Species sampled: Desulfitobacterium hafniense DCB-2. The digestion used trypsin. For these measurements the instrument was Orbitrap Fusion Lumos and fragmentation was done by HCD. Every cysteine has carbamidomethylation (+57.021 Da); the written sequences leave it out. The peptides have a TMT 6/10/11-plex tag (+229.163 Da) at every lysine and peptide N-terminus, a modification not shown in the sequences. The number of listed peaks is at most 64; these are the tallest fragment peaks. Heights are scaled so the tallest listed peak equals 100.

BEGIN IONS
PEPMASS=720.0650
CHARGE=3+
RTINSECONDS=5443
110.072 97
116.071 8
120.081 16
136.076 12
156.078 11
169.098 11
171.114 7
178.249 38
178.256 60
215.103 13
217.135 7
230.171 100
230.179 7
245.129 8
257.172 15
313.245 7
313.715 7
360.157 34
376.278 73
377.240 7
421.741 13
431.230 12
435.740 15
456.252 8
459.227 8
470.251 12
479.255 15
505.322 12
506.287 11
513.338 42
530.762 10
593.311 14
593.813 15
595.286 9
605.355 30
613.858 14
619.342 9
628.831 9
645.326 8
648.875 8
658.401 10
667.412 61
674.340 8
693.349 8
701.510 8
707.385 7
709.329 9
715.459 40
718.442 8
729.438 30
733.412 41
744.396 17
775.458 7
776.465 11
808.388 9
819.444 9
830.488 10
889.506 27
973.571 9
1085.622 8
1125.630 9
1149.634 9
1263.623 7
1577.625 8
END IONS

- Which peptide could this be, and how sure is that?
  FLQDHSIDAEFIHK (0.98)

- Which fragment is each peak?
  110.072 -> Imm-H | 120.081 -> Imm-F | 230.171 -> tag ion | 257.172 -> y2++ | 313.715 -> y3++ | 376.278 -> y1 | 377.240 -> b1 | 435.740 -> b5++ | 470.251 -> b6-H2O++ | 479.255 -> b6++ | 513.338 -> y2 | 593.311 -> b8++ | 593.813 -> b8++ M+1 | 628.831 -> b9++ | 693.349 -> b10++ | 733.412 -> b4 | 973.571 -> y6

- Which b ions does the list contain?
  b1, b4, b5, b6, b8, b9 and b10.